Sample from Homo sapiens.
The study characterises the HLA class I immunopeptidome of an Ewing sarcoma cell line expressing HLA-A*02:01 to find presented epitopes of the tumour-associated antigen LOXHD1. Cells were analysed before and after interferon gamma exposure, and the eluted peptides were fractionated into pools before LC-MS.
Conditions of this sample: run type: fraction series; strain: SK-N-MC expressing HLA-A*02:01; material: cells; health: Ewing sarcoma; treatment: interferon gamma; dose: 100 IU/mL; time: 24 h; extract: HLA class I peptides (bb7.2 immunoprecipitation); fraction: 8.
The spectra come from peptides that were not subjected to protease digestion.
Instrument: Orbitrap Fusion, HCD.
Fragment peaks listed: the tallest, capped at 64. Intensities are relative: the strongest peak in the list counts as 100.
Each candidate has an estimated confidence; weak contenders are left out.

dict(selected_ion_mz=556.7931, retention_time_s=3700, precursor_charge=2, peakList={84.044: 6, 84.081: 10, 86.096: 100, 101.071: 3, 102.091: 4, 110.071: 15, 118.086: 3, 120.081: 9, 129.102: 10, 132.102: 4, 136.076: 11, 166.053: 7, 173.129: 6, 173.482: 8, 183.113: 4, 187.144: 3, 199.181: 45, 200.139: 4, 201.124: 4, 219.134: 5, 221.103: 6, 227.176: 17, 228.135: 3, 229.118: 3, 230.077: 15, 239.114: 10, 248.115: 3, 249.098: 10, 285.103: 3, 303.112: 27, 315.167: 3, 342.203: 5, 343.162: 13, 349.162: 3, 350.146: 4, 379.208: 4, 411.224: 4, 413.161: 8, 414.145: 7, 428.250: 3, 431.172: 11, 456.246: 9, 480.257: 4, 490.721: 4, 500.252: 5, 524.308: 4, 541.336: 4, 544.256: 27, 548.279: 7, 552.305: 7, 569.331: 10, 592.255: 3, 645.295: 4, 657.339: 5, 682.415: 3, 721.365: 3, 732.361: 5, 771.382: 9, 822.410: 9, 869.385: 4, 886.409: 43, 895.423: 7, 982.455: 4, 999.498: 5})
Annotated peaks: 166.053 is y1, 303.112 is y2, 431.172 is y3, 544.256 is y4, 657.339 is y5, 771.382 is y6, 886.409 is y7, 999.498 is y8, 500.252 is y8^2, 227.176 is b2, 342.203 is b3, 456.246 is b4, 569.331 is b5, 682.415 is b6, 239.114 is y2-CH4SO, 285.103 is y2-H2O, 413.161 is y3-H2O, 414.145 is y3-NH3, 480.257 is y4-CH4SO, 822.410 is y7-CH4SO, 869.385 is y7-NH3, 552.305 is b5-NH3, 199.181 is a2, 428.250 is a4, 541.336 is a5, 548.279 is parent-NH3^2, 200.139 is internal-NI-CO, 201.124 is internal-LD-CO, 228.135 is internal-NI, 229.118 is internal-LD, 230.077 is internal-DN, 343.162 is internal-LDN, 379.208 is internal-IQH, 84.044 is imm(Q-NH3), 86.096 is imm(L/I), 101.071 is imm(Q), 110.071 is imm(H)
Suggested sequence: LLDNIIQHM(+15.99)
Confidence in the match: 99%
Competing matches: -
Monoisotopic mass: 1111.5696 Da
Precursor error: +1.9 ppm
Matched intensity: 76%
Cleavages seen: 8 of 8
Organism: Homo sapiens